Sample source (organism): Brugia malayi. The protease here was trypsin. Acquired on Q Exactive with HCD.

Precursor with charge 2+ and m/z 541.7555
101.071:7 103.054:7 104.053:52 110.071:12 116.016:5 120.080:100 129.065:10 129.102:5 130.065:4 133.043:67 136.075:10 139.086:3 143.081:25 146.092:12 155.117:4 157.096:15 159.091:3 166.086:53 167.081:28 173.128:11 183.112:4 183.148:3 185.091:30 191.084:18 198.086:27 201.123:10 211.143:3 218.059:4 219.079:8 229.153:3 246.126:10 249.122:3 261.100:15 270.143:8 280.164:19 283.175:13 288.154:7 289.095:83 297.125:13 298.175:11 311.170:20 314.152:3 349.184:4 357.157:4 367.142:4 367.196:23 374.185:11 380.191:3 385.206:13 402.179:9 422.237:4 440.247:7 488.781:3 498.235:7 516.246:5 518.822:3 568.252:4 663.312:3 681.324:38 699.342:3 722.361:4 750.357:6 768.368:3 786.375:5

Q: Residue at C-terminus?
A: Phenylalanine, F.

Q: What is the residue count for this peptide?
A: It contains 10 residues.

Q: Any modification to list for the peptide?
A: Yes. Modification list: carbamidomethylation on C3.

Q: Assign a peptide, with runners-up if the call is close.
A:
#1 AGC(cam)IPSLSMF [99%]

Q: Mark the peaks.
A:
- 120.080: F immonium
- 289.095: b3
- 133.043: C(cam) immonium
- 166.086: y1
- 104.053: M immonium
- 681.324: y6
- 185.091: internal PS
- 167.081: internal PS-H2O
- 280.164: internal IPS-H2O
- 191.084: internal SM-CO
- 261.100: a3
- 157.096: internal PS-CO
- 385.206: internal PSLS
- 297.125: y2
- 173.128: internal SL-CO
- 374.185: a4
- 298.175: internal IPS
- 201.123: internal SL
- 129.065: b2
- 402.179: b4
- 270.143: internal SLS-H2O
- 219.079: internal SM
- 101.071: a2
- 288.154: internal SLS
- 516.246: internal PSLSM
- 786.375: b8
- 183.112: internal SL-H2O
- 568.252: b6-H2O
- 218.059: internal GC(cam)
- 663.312: y6-H2O
- 183.148: internal IP-CO
- 699.342: b7
- 768.368: b8-H2O
- 211.143: internal IP